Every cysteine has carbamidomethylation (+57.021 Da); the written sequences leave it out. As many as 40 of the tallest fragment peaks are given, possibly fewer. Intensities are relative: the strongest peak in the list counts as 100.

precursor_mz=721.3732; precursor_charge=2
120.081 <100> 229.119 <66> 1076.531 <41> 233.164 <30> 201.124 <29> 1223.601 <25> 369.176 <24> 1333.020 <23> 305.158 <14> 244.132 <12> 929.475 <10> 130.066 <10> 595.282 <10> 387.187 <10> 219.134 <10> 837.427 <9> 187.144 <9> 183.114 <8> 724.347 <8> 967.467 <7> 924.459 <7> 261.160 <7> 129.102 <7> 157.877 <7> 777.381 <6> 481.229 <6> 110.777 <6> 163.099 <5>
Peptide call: IDASIDKWFFIS, probability 0.85; else another sequence or form, probability 0.15
Calculated monoisotopic mass: 1440.7289 Da
Precursor mass error: +2.0 ppm
Bond coverage: 5 of 11
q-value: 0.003
Organism: Verticillium dahliae
Observed mass: 1440.732 Da
Cleavage: one end was not made by the enzyme
Stretches of unproven order: I1-D2, A3-S4, I5-W8, I11-S12
Peak assignments:
| m/z | ion |
|---|---|
| 120.081 | immonium F |
| 201.124 | a2 |
| 219.134 | y2 |
| 229.119 | b2 |
| 233.164 | int FI-CO |
| 261.160 | int FI |
| 369.176 | b4-H2O |
| 387.187 | b4 |
| 924.459 | y7-H2O |
| 929.475 | b8 |
| 1076.531 | b9 |
| 1223.601 | b10 |

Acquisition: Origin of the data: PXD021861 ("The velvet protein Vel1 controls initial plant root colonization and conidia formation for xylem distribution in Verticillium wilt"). The material is from Verticillium dahliae JR2. Conditions of this sample: strain: JR2; material: mycelium; medium: potato dextrose medium; time: 72 h growth; extract: GFP-Trap affinity pull-down. For digestion, trypsin was used. The spectra were recorded on Q Exactive HF. Multiply charged fragments may be listed at their singly charged m/z, since the data were charge-deconvoluted.